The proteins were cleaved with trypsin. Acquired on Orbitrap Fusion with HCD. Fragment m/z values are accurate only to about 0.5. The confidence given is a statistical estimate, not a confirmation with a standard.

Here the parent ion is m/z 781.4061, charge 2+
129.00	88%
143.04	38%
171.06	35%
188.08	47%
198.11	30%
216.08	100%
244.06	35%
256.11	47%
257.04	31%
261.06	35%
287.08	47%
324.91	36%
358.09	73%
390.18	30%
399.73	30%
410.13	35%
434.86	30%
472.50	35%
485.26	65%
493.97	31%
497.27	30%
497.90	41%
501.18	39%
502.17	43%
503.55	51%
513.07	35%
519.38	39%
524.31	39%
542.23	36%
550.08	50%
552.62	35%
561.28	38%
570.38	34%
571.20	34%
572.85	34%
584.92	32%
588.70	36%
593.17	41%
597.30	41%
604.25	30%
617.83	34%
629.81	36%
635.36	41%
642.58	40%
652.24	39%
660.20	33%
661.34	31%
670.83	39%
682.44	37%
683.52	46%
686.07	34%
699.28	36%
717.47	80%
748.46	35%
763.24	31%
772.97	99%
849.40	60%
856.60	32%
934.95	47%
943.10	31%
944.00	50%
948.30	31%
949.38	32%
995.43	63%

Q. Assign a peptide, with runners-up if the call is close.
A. KKEDLVTQTEENK 99%

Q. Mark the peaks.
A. 717.47: y12 2+, 849.40: y7, 519.38: y4, 501.18: b4, 261.06: y2, 748.46: y6, 948.30: y8, 390.18: y3

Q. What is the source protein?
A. Uncharacterized protein YGR130C (YGR130C, P53278), residues 592 to 604.

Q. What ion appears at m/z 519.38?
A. m/z 519.38 represents y4, namely the last 4 residues (EENK), charge 1+.

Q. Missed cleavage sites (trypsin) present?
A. 2 missed: after K1 and K2.

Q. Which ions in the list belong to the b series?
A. b4.